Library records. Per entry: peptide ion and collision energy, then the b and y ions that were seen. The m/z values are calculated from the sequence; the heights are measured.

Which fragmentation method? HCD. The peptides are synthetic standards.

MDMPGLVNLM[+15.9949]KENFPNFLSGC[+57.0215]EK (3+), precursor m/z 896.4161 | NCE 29
147.113 152 y1
247.075 999 b2
247.107 67 y4++
378.115 151 b3
436.186 61 y3
493.208 176 y4
526.247 356 y9++
580.240 400 y5
693.324 266 y6
785.372 154 y13++
915.432 119 y15++
954.435 166 y8
972.453 267 y16++
1021.987 197 y17++
1051.488 972 y9
1107.040 196 y19++
1126.531 74 b20++
1155.567 830 y20++
1198.556 150 y10
1278.600 88 y22++
1312.599 87 y11
1441.642 90 y12

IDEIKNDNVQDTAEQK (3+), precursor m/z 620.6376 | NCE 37
138.089 10 y2++
147.113 291 y1
229.118 999 b2
275.171 595 y2
288.653 19 y5++
358.161 897 b3
404.214 271 y3
414.709 39 b7++
459.730 6 y8++
471.245 192 b4
471.730 31 b8++
475.251 430 y4
521.264 26 b9++
576.299 640 y5
585.293 83 b10++
599.340 38 b5
691.326 845 y6
693.331 30 b12++
695.334 151 y12++
713.383 67 b6
751.876 25 y13++
793.371 15 b14++
816.397 12 y14++
819.384 430 y7
828.410 189 b7
873.911 31 y15++
918.453 93 y8
942.453 309 b8
1032.496 56 y9
1041.521 39 b9
1147.523 57 y10
1261.566 142 y11
1389.661 35 y12

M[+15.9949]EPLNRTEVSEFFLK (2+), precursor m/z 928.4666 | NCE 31
147.113 527 y1
260.197 640 y2
277.085 223 b2
407.265 399 y3
494.232 69 b8++
543.766 212 b9++
554.334 358 y4
587.282 231 b10++
651.803 604 b11++
683.376 119 y5
725.338 331 b12++
757.366 53 b6
770.408 186 y6
790.428 999 y13++
798.872 73 b13++
854.949 74 y14++
855.414 66 b14++
869.477 102 y7
987.456 132 b8
998.519 58 y8
1086.525 230 b9
1099.567 45 y9
1302.599 451 b11
1369.711 45 y11
1449.668 343 b12
1579.848 107 y13
1596.736 317 b13
1709.820 194 b14

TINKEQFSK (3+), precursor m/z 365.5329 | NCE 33
147.113 999 y1
234.145 487 y2
381.213 336 y3
383.708 334 y6++
440.730 118 y7++
509.272 243 y4
638.314 643 y5
766.409 255 y6
880.452 115 y7